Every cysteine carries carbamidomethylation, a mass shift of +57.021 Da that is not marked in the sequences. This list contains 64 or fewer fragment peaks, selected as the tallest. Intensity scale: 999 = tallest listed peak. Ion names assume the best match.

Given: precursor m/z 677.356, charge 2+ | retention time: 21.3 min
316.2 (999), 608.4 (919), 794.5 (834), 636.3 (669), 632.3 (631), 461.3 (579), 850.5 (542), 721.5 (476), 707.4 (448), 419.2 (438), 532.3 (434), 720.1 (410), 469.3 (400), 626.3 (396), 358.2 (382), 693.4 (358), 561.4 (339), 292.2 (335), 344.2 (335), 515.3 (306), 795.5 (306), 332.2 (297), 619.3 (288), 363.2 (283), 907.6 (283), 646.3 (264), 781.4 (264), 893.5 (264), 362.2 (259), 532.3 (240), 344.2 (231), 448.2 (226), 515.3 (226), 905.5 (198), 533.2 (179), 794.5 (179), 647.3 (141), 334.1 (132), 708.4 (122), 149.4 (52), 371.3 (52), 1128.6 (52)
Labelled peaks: y3 at 362.2; y4 at 461.3; y6 at 707.4; y7 at 794.5; y8 at 907.6; b3 at 316.2; b6 at 647.3; b8 at 893.5; y3-H2O at 344.2; a4 at 419.2; a5 at 532.3; a6 at 619.3; y6 M+1 at 708.4
Putative peptide: LSDMLSFVVQSK (0.99)
PTMs: none; Intensity explained: 36%; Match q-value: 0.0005; Protein's organism: Saccharomyces cerevisiae; Order taken from the database: L1-D3, F7-V8, Q10-K12

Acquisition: Sample from Saccharomyces cerevisiae. Sample details: strain: BY4741; material: isolated vacuoles; genotype: wild type; time: stationary phase. Protease for the digest: trypsin. The fragment scans are low resolution (about ±0.5 m/z).